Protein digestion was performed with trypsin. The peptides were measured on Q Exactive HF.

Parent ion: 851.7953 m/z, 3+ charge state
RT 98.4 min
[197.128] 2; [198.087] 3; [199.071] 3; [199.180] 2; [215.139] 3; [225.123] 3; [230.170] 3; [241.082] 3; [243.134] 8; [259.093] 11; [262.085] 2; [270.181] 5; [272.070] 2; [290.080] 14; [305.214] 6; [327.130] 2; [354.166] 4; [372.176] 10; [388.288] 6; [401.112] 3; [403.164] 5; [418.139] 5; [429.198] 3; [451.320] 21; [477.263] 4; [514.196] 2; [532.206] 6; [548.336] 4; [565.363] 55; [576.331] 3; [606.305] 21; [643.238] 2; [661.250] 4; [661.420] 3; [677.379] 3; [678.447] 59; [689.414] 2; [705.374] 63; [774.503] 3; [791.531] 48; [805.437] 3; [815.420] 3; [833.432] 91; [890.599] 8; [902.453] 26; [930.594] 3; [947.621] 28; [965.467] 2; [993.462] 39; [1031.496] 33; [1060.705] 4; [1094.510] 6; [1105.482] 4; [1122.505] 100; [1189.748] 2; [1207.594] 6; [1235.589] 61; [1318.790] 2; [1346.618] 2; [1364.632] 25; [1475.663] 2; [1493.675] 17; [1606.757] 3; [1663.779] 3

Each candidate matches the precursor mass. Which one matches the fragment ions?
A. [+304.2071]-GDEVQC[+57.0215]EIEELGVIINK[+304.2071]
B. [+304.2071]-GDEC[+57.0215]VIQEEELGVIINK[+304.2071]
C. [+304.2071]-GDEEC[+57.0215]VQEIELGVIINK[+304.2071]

A, namely [+304.2071]-GDEVQC[+57.0215]EIEELGVIINK[+304.2071]. In terms of matched b and y ions, the counts are 20 for A, 16 for B and 15 for C.

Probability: 0.99
Fragment annotation:
1122.505  b7
833.432  b5
705.374  b4
1235.589  b8
678.447  y3
565.363  y2
791.531  y4
993.462  b6
947.621  y6
1364.632  b9
451.320  y1
606.305  b3
1493.675  b10
290.080  int C[+57.0215]E
259.093  int EE
372.176  int EIE
243.134  int EI
890.599  y5
1207.594  a8
305.214  intact tag
1094.510  a7
532.206  int C[+57.0215]EIE
403.164  int C[+57.0215]EI
418.139  int QC[+57.0215]E
270.181  int LGV
477.263  b2
354.166  int EIE-H2O
1060.705  y7
1105.482  b7-NH3
548.336  y2-NH3
215.139  int EI-CO
1663.779  b12
774.503  y4-NH3
241.082  int EE-H2O
677.379  a4
225.123  int EI-H2O
661.420  y3-NH3
930.594  y6-NH3
815.420  b5-H2O
805.437  a5
1606.757  b11
429.198  int EELG
262.085  int C[+57.0215]E-CO
965.467  a6
1189.748  y8
1475.663  b10-H2O
1318.790  y9
1346.618  b9-H2O
272.070  int C[+57.0215]E-H2O